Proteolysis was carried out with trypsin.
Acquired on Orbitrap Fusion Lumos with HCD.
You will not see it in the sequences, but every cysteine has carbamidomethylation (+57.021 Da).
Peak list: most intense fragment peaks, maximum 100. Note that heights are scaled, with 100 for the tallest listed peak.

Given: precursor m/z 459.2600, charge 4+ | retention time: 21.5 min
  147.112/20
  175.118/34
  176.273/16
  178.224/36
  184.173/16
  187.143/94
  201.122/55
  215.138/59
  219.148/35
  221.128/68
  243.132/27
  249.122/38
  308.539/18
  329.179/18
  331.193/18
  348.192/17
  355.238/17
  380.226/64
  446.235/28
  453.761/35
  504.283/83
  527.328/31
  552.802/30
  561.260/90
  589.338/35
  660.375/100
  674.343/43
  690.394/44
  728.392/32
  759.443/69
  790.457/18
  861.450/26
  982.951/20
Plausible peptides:
* TLKEGQAVTFVATRGQK [almost certain, 99%]
Mods: none
Monoisotopic mass: 1833.0108 Da
Share of listed intensity explained: 59%
Order not shown by the fragments: T1-L2, K3-Q6, T13-Q16
Interpreted peaks: 147.11 = y1 | 589.34 = y5 | 660.38 = y6 | 759.44 = y7 | 380.23 = y7^2+ | 453.76 = y8^2+ | 504.28 = y9^2+ | 215.14 = b2 | 329.18 = b6^2+ | 728.39 = b7 | 187.14 = a2 | 201.12 = internal VT | 221.13 = internal TF-28 | 249.12 = internal TF | 348.19 = internal VTF